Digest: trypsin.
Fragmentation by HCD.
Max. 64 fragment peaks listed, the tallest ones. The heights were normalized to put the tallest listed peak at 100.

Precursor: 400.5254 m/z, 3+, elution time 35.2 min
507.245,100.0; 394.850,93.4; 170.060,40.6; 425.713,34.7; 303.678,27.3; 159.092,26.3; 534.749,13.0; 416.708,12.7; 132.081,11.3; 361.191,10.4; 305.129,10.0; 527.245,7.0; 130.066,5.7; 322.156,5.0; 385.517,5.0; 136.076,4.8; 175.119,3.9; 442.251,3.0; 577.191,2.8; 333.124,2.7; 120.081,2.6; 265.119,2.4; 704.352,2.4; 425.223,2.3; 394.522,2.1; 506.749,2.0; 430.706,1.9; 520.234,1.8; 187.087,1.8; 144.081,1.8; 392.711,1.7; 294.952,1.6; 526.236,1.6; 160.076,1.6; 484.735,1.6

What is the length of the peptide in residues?
Length: 8 residues.

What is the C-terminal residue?
Arginine, i.e. R.

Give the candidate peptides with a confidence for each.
{"WYEN(+0.98)FQRR": "98%"}

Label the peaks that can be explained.
y1+ 175.119, y4++ 303.678, y5++ 361.191, y6++ 425.713, y7++ 507.245, y3-NH3+ 442.251, y5-NH3+ 704.352, y6-H2O++ 416.708, b4-NH3+ 577.191, a2+ 322.156, p-H2O+++ 394.522, p-NH3+++ 394.850, F immonium 120.081, Y immonium 136.076, W immonium 159.092